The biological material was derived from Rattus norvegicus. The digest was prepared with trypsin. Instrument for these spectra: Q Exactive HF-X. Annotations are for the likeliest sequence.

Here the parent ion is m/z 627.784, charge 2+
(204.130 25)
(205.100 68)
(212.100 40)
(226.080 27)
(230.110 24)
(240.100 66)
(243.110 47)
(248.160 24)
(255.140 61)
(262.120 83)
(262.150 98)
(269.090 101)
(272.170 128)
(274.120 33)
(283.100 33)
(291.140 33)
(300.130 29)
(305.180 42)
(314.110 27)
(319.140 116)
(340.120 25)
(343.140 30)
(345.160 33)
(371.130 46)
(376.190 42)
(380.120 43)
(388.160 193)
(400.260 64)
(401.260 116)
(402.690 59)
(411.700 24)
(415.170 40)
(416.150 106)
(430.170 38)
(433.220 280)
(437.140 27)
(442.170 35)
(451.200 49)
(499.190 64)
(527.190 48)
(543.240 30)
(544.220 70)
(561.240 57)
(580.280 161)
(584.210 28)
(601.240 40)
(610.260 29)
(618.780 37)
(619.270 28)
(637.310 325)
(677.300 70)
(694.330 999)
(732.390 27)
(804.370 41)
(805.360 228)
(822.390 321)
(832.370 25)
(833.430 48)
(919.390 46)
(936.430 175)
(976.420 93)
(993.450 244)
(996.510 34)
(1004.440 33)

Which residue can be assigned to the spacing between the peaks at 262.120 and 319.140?
Measured gap 57.020 versus residue mass 57.021: a match to glycine (G).

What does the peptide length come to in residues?
13 amino acid residues.

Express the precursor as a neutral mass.
1253.553 Da, calculated as (m/z − 1.00728) × 2.

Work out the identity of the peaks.
262.150 = y2 +SR; 376.190 = y3 +N; 433.220 = y4 +G; 580.280 = y5 +F; 637.310 = y6 +G; 694.330 = y7 +G; 822.390 = y8 +Q; 411.700 = y8(2+); 936.430 = y9 +N; 993.450 = y10 +G; 262.120 = b3 +GGF; 319.140 = b4 +G; 561.240 = b6 +NQ; 677.300 = y7-17; 804.370 = y8-18; 805.360 = y8-17; 402.690 = y8-18(2+); 919.390 = y9-17; 976.420 = y10-17; 415.170 = b5-18; 416.150 = b5-17; 543.240 = b6-18; 544.220 = b6-17; 601.240 = b7-17; 618.780 = precursor-18(2+); 619.270 = precursor-17(2+); 243.110 = internal NQ; 300.130 = internal GNQ

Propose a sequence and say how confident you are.
GGFGNQGGFGNSR
Confidence: 0.99

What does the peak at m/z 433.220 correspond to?
The signal at m/z 433.220 is annotated y4: the last 4 residues (GNSR), charge 1+.

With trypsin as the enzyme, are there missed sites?
None present.

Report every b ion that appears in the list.
b3, b4 and b6.